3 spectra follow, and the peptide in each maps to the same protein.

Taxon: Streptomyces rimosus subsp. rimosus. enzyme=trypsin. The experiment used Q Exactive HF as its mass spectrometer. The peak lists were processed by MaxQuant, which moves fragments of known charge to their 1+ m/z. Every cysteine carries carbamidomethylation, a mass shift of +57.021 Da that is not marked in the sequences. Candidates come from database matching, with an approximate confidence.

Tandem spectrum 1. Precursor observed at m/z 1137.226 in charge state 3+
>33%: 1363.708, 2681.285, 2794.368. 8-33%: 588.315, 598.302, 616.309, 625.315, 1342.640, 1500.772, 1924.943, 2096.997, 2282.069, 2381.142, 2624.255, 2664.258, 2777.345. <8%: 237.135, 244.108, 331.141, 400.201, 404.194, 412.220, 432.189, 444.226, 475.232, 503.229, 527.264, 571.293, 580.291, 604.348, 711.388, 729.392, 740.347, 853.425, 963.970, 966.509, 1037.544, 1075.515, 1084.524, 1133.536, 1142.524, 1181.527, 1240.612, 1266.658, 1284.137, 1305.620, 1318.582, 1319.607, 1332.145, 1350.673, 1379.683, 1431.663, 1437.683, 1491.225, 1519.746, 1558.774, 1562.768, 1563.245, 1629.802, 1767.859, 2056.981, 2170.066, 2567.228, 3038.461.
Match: LATSGWIGGSVVNAGDGTHEHPTQALLDAFTMR (prob. 0.99)
Peak assignments:
ion	m/z
y(5)	625.315
y(6)	740.347
y(7)	853.425
y(8)	966.509
y(9)	1037.544
y(11)	1266.658
y(12)	1363.708
y(13)	1500.772
y(14)	1629.802
y(17)	1924.943
y(19)	2096.997
y(20)^2	1084.524
y(21)	2282.069
y(22)	2381.142
y(23)^2	1240.612
y(24)	2567.228
y(24)^2	1284.137
y(25)	2624.255
y(26)	2681.285
y(27)	2794.368
y(30)^2	1562.768
b(6)	616.309
b(7)	729.392
y(20)-18^2	1075.515
y(26)-17	2664.258
y(26)-18^2	1332.145
y(27)-17	2777.345
b(5)-18	412.220
b(6)-18	598.302
b(7)-18	711.388
a(6)	588.315
int. GW	244.108
int. SGW	331.141
int. TSGW	432.189
int. SGWI	444.226

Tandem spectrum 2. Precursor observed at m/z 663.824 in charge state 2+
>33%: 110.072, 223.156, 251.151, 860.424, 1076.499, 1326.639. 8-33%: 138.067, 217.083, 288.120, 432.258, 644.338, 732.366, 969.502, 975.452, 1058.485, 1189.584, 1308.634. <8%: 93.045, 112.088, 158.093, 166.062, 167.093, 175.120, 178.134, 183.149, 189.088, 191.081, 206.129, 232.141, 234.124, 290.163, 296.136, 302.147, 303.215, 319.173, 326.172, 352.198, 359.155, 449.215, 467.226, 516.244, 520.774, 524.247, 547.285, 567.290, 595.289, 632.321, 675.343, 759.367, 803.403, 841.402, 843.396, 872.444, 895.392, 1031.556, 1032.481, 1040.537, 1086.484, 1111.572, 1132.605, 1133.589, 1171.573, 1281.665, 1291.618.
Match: HLTDGAGQDLSGR (prob. 0.99)
Peak assignments:
ion	m/z
y(1)	175.120
y(2)	232.141
y(3)	319.173
y(4)	432.258
y(5)	547.285
y(6)	675.343
y(7)	732.366
y(8)	803.403
y(9)	860.424
y(10)	975.452
y(11)	1076.499
y(12)	1189.584
b(2)	251.151
b(3)	352.198
b(4)	467.226
b(5)	524.247
b(6)	595.289
b(9)	895.392
y(1)-17	158.093
y(3)-17	302.147
y(9)-17	843.396
y(11)-18	1058.485
y(12)-18	1171.573
b(4)-18	449.215
a(2)	223.156
a(6)	567.290
precursor	1326.639
int. TD-28	189.088
int. TD	217.083
imm H	110.072
imm R-17	112.088

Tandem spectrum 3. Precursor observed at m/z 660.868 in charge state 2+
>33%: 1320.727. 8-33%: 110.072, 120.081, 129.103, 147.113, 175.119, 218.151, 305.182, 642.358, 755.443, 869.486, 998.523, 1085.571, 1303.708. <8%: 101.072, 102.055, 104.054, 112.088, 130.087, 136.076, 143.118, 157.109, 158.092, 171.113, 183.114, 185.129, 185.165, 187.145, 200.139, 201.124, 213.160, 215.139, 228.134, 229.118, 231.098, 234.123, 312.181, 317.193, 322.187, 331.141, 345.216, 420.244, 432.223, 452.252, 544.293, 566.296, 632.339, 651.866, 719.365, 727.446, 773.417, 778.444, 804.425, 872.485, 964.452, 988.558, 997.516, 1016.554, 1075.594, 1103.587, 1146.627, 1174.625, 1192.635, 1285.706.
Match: RLSADVINFSAK (prob. 0.99)
Peak assignments:
ion	m/z
y(1)	147.113
y(2)	218.151
y(3)	305.182
y(4)	452.252
y(5)	566.296
y(7)	778.444
b(6)	642.358
b(7)	755.443
b(8)	869.486
b(9)	1016.554
b(10)	1103.587
b(11)	1174.625
y(1)-18	129.103
y(1)-17	130.087
y(2)-18	200.139
y(2)-17	201.124
y(11)-18	1146.627
b(10)-18	1085.571
a(7)	727.446
a(9)	988.558
a(10)	1075.594
precursor-18^2	651.866
precursor	1320.727
int. VI-28	185.165
int. VI	213.160
int. IN	228.134
imm R-17	112.088
imm F	120.081

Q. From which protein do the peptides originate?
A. Aspartate carbamoyltransferase (pyrB, A0ABY3ZA94).

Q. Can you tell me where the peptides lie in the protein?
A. RLSADVINFSAK (66-77), LATSGWIGGSVVNAGDGTHEHPTQALLDAFTMR (115-147), HLTDGAGQDLSGR (149-161).

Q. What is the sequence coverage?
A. In residues: 58 of 328, or 18%.